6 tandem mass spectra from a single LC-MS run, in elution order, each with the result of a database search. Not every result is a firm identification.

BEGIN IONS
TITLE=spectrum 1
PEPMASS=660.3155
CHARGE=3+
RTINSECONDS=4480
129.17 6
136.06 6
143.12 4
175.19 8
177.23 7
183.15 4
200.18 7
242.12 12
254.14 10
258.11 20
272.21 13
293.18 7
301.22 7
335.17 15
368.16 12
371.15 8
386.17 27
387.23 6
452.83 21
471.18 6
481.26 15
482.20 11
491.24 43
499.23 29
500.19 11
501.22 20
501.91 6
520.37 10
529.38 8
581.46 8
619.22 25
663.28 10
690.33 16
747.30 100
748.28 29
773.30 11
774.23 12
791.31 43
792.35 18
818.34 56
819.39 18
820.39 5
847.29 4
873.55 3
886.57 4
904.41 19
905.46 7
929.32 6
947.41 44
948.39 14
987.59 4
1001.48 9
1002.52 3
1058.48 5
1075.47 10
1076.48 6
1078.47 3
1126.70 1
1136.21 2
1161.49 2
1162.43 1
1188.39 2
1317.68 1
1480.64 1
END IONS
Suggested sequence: (+42.01)-TQNIYELQEAGAQGVC(+57.02)R
Reliability: tentative
Assignments: 175.19 (y1 +R) | 335.17 (y2 +C(+57.02)) | 491.24 (y4 +GV) | 619.22 (y5 +Q) | 690.33 (y6 +A) | 747.30 (y7 +G) | 818.34 (y8 +A) | 947.41 (y9 +E) | 1075.47 (y10 +Q) | 1317.68 (y12 +EL) | 1480.64 (y13 +Y) | 272.21 (b2 +(+42.01)-TQ) | 386.17 (b3 +N) | 499.23 (b4 +I) | 791.31 (b6 +YE) | 904.41 (b7 +L) | 452.83 (b7^2+) | 1161.49 (b9 +QE) | 581.46 (b9^2+) | 929.32 (y9-H2O) | 1058.48 (y10-NH3) | 529.38 (y10-H2O^2+) | 254.14 (b2-H2O) | 368.16 (b3-H2O) | 481.26 (b4-H2O) | 774.23 (b6-NH3) | 471.18 (a4) | 773.30 (b6-H2O or b14^2+) | 136.06 (Imm-Y) | 387.23 (b3 13C) | 500.19 (b4 13C) | 748.28 (y7 13C) | 792.35 (b6 13C) | 819.39 (y8 13C) | 905.46 (b7 13C) | 948.39 (y9 13C) | 1076.48 (y10 13C) | 1162.43 (b9 13C)

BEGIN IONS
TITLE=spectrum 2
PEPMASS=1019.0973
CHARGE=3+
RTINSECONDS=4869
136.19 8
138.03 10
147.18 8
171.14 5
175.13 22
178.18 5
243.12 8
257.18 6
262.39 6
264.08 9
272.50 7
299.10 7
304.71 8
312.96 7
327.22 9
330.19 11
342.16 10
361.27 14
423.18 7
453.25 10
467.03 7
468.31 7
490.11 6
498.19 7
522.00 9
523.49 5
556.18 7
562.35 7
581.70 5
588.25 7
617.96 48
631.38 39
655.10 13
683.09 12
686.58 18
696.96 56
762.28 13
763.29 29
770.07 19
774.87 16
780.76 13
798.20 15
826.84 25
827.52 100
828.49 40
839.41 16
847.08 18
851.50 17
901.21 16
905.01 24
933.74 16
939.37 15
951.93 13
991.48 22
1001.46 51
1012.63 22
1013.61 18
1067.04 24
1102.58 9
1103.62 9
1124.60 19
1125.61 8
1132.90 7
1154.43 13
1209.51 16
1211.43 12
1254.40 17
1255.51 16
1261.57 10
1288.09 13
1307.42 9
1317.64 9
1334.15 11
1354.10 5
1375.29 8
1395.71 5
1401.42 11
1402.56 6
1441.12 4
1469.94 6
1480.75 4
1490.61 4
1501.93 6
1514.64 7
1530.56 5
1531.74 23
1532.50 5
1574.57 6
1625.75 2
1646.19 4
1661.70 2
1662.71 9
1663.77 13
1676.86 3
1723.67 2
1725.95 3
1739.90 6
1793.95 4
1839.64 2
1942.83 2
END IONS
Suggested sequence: IYNRPEMYGHMMEFTDDC(+57.02)PNVYDR picked at isotope +2
Reliability: good
Matched intensity: 25%
From protein: Crystallin, gamma MX,-like 2 (crygmxl2, Q4VBU2)
Position in protein: 93-116
Order taken from the database: I1-G9, T15-C18, P19-V21, Y22-D23
Assignments: 175.13 (y1 +R) | 453.25 (y3 +YD) | 763.29 (y6 +PNV) | 1254.40 (y10) | 1401.42 (y11 +F) | 1530.56 (y12 +E) | 1661.70 (y13 +M) | 1124.60 (b9) | 1261.57 (b10 +H) | 631.38 (b10^2+) | 696.96 (b11^2+ +M) | 762.28 (b12^2+ +M) | 826.84 (b13^2+ +E) | 1012.63 (prec-H2O^3+) | 136.19 (Imm-Y) | 1125.61 (b9 13C) | 1255.51 (y10 13C) | 1402.56 (y11 13C)

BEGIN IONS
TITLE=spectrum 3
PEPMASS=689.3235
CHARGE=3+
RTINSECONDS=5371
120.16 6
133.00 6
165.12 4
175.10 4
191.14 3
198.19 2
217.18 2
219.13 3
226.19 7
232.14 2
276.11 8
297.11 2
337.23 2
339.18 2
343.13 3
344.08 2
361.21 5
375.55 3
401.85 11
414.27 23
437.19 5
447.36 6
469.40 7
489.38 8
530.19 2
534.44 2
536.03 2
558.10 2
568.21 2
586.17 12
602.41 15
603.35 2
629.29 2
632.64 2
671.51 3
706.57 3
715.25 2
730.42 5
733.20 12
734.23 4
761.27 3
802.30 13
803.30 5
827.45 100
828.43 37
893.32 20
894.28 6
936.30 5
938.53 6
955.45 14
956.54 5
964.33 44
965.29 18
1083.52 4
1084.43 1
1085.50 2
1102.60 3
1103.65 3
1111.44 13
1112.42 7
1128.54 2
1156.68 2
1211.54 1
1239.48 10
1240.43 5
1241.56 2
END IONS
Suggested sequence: (+42.01)-HYNEFC(+57.02)AFQPQIQSVR
Reliability: fair
Assignments: 175.10 (y1 +R) | 361.21 (y3 +SV) | 489.38 (y4 +Q) | 602.41 (y5 +I) | 730.42 (y6 +Q) | 827.45 (y7 +P) | 414.27 (y7^2+) | 955.45 (y8 +Q) | 1102.60 (y9 +F) | 343.13 (b2 +(+42.01)-HY) | 586.17 (b4 +NE) | 733.20 (b5 +F) | 893.32 (b6 +C(+57.02)) | 964.33 (b7 +A) | 1111.44 (b8 +F) | 1239.48 (b9 +Q) | 938.53 (y8-NH3) | 715.25 (b5-H2O) | 120.16 (Imm-F) | 603.35 (y5 13C) | 734.23 (b5 13C) | 828.43 (y7 13C) | 894.28 (b6 13C) | 956.54 (y8 13C) | 965.29 (b7 13C) | 1112.42 (b8 13C) | 1240.43 (b9 13C)

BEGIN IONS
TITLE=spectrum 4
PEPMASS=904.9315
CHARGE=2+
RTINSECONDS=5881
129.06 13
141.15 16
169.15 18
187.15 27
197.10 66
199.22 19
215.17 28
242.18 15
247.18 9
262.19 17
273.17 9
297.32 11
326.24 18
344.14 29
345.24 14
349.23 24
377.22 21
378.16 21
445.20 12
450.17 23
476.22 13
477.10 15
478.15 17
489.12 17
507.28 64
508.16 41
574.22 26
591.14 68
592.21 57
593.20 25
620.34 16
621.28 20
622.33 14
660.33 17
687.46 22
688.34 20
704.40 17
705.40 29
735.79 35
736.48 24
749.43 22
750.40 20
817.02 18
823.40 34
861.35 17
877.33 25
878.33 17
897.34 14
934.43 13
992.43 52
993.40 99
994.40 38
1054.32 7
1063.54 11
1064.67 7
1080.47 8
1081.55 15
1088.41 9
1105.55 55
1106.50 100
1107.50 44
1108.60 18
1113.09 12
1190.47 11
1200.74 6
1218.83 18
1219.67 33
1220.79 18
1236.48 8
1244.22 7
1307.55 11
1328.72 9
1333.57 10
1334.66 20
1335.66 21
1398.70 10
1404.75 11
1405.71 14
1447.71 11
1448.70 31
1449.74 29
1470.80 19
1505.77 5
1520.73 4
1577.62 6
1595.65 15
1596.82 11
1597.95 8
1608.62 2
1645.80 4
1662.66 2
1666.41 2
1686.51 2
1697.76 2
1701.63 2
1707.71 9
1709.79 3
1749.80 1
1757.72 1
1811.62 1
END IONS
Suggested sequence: (+42.01)-ATFNDILDQEIGTSDK
Reliability: good
Matched intensity: 34%
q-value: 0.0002
From protein: Apolipoprotein Bb, tandem duplicate 1 isoform X1 (apobb.1, A0A8M2B7H0)
Position in protein: 1160-1175
Order taken from the database: A1-T2
Assignments: 262.19 (y2 +DK) | 349.23 (y3 +S) | 450.17 (y4 +T) | 507.28 (y5 +G) | 620.34 (y6 +I) | 749.43 (y7 +E) | 877.33 (y8 +Q) | 992.43 (y9 +D) | 1105.55 (y10 +L) | 1218.83 (y11 +I) | 1333.57 (y12 +D) | 1447.71 (y13 +N) | 215.17 (b2 +(+42.01)-AT) | 476.22 (b4 +FN) | 591.14 (b5 +D) | 704.40 (b6 +I) | 1662.66 (b15) | 129.06 (y1-H2O) | 1200.74 (y11-H2O) | 1577.62 (y14-NH3) | 197.10 (b2-H2O) | 344.14 (b3-H2O) | 574.22 (b5-NH3) | 687.46 (b6-NH3) | 1645.80 (b15-NH3) | 187.15 (a2) | 878.33 (y8 13C)

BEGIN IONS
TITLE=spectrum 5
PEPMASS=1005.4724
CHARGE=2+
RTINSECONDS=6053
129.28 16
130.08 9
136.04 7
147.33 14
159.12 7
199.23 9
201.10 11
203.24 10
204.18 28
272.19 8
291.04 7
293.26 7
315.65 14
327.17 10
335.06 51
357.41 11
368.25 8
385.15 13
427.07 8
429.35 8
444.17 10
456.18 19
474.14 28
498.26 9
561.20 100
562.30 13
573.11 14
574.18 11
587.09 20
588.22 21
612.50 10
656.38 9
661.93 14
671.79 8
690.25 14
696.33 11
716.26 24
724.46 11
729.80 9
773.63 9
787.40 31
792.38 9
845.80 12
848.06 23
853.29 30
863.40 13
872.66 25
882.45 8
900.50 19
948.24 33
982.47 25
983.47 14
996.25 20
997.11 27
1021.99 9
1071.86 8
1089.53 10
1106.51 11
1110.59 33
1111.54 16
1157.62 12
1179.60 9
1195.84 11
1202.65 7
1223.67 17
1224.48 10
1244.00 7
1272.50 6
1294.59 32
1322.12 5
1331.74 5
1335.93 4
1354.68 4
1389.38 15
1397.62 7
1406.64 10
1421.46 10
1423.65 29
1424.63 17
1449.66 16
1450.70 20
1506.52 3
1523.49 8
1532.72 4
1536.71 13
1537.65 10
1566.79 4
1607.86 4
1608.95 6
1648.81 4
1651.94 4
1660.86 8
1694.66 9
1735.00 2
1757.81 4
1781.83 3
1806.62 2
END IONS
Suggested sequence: N(+0.98)AESAIEALKEYEPEMGK
Reliability: firm
Matched intensity: 59%
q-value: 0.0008
Order taken from the database: A2-E3, P14-E15
Assignments: 147.33 (y1 +K) | 204.18 (y2 +G) | 335.06 (y3 +M) | 561.20 (y5 +PE) | 690.25 (y6 +E) | 853.29 (y7 +Y) | 982.47 (y8 +E) | 1110.59 (y9 +K) | 1223.67 (y10 +L) | 612.50 (y10^2+) | 1294.59 (y11 +A) | 1423.65 (y12 +E) | 1536.71 (y13 +I) | 1607.86 (y14 +A) | 1694.66 (y15 +S) | 848.06 (y15^2+) | 948.24 (y17^2+ +AE) | 474.14 (b5) | 587.09 (b6 +I) | 716.26 (b7 +E) | 787.40 (b8 +A) | 900.50 (b9 +L) | 1157.62 (b11 +KE) | 1449.66 (b13 +YE) | 1406.64 (y12-NH3) | 385.15 (b4-H2O) | 456.18 (b5-H2O) | 882.45 (b9-H2O) | 159.12 (a2) | 996.25 (prec-H2O^2+) | 136.04 (Imm-Y) | 562.30 (y5 13C) | 983.47 (y8 13C) | 1111.54 (y9 13C) | 1224.48 (y10 13C) | 1424.63 (y12 13C) | 1537.65 (y13 13C)

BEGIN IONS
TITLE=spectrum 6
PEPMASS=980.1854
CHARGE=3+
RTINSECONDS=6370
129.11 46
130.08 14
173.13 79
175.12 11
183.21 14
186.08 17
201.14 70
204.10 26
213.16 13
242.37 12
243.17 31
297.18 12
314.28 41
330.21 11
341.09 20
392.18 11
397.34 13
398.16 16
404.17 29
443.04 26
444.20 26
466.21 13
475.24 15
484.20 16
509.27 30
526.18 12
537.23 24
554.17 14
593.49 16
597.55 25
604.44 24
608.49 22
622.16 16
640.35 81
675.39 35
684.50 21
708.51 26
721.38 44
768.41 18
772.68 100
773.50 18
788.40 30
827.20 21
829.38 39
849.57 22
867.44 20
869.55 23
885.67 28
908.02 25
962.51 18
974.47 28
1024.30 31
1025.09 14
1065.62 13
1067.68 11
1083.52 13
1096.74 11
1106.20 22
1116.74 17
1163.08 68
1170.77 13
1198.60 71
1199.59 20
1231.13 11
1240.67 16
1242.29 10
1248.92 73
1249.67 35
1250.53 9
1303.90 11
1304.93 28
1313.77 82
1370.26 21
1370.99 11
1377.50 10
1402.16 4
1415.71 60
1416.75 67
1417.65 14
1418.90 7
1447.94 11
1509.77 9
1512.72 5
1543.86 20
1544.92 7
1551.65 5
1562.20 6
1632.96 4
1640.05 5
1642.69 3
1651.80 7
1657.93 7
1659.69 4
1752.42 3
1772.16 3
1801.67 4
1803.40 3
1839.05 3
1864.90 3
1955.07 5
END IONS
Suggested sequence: no peptide assigned

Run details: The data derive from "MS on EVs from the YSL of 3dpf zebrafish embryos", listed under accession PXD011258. Sample organism: Danio rerio. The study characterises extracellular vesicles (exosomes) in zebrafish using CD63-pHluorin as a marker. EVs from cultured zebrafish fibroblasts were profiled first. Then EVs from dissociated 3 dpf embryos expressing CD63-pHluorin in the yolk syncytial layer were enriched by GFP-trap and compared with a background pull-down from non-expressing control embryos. The protein sample was treated with trypsin for digestion. Fragmentation by HCD; spectra measured on LTQ Orbitrap. Fragments were measured at unit resolution, so match them within 0.5 m/z.